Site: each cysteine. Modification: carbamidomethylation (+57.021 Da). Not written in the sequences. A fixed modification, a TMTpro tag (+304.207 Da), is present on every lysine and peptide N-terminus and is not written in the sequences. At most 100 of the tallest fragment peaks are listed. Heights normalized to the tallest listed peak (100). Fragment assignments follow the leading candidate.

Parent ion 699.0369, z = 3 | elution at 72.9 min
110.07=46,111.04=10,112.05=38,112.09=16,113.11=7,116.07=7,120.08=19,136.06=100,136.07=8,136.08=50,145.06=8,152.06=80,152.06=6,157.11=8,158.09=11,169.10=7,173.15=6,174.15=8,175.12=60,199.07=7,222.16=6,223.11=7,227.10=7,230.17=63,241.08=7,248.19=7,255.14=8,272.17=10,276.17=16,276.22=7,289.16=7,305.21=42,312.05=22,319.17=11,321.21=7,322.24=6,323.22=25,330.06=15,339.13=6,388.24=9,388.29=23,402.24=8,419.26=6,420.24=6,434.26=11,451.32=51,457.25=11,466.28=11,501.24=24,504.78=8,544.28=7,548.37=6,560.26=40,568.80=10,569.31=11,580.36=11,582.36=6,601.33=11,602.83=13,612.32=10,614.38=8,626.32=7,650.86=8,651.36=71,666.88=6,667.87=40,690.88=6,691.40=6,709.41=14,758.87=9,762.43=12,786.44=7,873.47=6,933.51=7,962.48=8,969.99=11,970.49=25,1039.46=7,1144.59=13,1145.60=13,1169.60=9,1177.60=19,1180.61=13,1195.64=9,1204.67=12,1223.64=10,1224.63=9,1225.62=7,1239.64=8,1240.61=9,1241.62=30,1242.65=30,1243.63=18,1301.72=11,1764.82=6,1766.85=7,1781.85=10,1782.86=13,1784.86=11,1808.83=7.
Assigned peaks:
112.09 → immonium R-NH3
120.08 → immonium F
136.08 → immonium Y
305.21 → intact tag
402.24 → b4++
451.32 → y1+
568.80 → b7++
569.31 → b7++ isotope
580.36 → y2+
612.32 → b8++
691.40 → y3-H2O+
709.41 → y3+
786.44 → b4-NH3+
933.51 → b5-NH3+
1195.64 → a8+
1223.64 → b8+
Hits: {"RVNEFGESYEEK": 0.90}
Monoisotopic mass: 2094.0879 Da
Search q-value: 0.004
Protein: Lipid scramblase CLPTM1L (CLPTM1L, Q96KA5)
Protein positions: 519-530
Organism: Homo sapiens
Precursor neutral mass: 2094.089 Da

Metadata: The biological material was derived from Homo sapiens. Enzymatic digestion was performed using trypsin. Fragmentation by HCD; spectra measured on Orbitrap Exploris 480.